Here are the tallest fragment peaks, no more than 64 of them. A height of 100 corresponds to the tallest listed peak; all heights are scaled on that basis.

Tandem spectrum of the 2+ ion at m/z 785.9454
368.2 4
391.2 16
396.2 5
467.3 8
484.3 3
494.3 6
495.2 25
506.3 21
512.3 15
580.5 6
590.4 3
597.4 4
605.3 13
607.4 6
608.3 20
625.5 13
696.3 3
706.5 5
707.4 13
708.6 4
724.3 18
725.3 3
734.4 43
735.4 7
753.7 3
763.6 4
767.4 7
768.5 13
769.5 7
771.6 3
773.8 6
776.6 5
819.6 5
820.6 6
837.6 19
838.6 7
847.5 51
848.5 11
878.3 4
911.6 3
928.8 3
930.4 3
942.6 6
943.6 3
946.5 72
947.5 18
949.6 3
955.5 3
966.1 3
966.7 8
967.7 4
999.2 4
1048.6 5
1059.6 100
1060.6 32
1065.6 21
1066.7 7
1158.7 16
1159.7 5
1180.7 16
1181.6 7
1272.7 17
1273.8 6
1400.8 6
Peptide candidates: {"GLGANVIVIEVDPFK": "99%"}
Modified residues: none
Cleavages seen: 10 of 14
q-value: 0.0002
Observed mass: 1569.876 Da
Residues the ladder does not order: G1-L2, G3-A4, P13-K15
Assigned peaks:
y9	1059.6
y8	946.5
y7	847.5
y6	734.4
y9 isotope	1060.6
b6-NH3	495.2
b11	1065.6
y4	506.3
b7-NH3	608.3
b9	837.6
y8 isotope	947.5
b8	724.3
y11	1272.7
b12	1180.7
y10	1158.7
y3	391.2
b6	512.3
y5	605.3
b7	625.5
b8-NH3	707.4
y7 isotope	848.5
b10	966.7
y6 isotope	735.4
b9 isotope	838.6
b12 isotope	1181.6
b11 isotope	1066.7
b7-H2O	607.4
y11 isotope	1273.8
b9-NH3	820.6
y13	1400.8
b6-H2O	494.3
b9-H2O	819.6
b11-NH3	1048.6
b8-H2O	706.5
b5-NH3	396.2
y10 isotope	1159.7
b8-NH3 isotope	708.6
b10 isotope	967.7
a7	597.4
b8 isotope	725.3
a6	484.3
b10-NH3	949.6

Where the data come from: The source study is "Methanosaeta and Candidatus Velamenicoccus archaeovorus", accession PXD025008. The sample: run type: fraction series; organism: Methanosaeta and Candidatus Velamenicoccus archaeovorus (enrichment culture); material: cells; medium: methanogenic medium with limonene as carbon source; extract: 10 000 S pellet (10kS cells); fraction: gel slice 02. The digestion used trypsin. The mass spectrometer used was LTQ Orbitrap Velos, with CID as the fragmentation method. MS2 resolution: low (0.5 m/z tolerance).